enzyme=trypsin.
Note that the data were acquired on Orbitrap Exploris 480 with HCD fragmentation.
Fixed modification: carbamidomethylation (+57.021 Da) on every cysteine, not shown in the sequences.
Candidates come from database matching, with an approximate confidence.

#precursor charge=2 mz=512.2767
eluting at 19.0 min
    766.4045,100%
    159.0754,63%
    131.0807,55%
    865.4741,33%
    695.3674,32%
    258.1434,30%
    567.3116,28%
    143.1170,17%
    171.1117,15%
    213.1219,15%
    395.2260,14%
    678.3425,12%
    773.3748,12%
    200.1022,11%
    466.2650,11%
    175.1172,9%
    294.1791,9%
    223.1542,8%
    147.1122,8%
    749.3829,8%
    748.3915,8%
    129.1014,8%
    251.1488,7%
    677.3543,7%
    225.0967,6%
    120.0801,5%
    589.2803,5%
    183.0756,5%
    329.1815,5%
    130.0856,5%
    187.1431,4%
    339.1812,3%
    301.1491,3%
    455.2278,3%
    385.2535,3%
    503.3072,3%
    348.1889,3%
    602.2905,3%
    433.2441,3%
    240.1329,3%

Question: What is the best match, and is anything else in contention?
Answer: SAVAQTATFK
Chance of being right: 99%

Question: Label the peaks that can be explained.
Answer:
m/z 120.0801: imm F
m/z 129.1014: y1-H2O+
m/z 130.0856: y1-NH3+
m/z 131.0807: a2+
m/z 143.1170: AV-CO internal
m/z 147.1122: y1+
m/z 159.0754: b2+
m/z 171.1117: AV internal
m/z 200.1022: AQ internal
m/z 240.1329: b3-H2O+
m/z 258.1434: b3+
m/z 294.1791: y2+
m/z 301.1491: AQT internal
m/z 329.1815: b4+
m/z 339.1812: y6-H2O++
m/z 348.1889: y6++
m/z 395.2260: y3+
m/z 433.2441: y8++
m/z 466.2650: y4+
m/z 567.3116: y5+
m/z 677.3543: y6-H2O+
m/z 678.3425: y6-NH3+
m/z 695.3674: y6+
m/z 748.3915: y7-H2O+
m/z 749.3829: y7-NH3+
m/z 766.4045: y7+
m/z 865.4741: y8+

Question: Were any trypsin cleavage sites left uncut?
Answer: Missed sites: 0.

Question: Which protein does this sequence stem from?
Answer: Rho GTPase-activating protein 26 (CELE_T04C9.1, H2KZV6), residues 326 to 335.

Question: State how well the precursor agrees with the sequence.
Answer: The calculated m/z comes out at 512.2771, for an error of -0.8 ppm.

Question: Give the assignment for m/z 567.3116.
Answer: m/z 567.3116 is assigned as y5+, that is, the last 5 residues (TATFK), charge 1+.